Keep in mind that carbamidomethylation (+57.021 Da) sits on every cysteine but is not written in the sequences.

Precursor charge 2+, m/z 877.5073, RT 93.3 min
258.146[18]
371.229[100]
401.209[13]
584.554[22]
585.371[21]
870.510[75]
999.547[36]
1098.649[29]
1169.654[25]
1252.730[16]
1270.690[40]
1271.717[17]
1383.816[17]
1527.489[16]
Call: K[Lactyl]GIITAVEPSTPTVLR (40%)
Neutral mass: 1753.000 Da
Identified fragments: {"258.146": "b2", "371.229": "b3", "585.371": "b5", "870.510": "y8", "999.547": "y9", "1169.654": "b11", "1270.690": "y12"}

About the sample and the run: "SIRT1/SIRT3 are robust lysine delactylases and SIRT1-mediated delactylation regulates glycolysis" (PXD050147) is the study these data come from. The sample was obtained from Homo sapiens. The peptides result from digestion with trypsin. Measured on Q Exactive HF (HCD).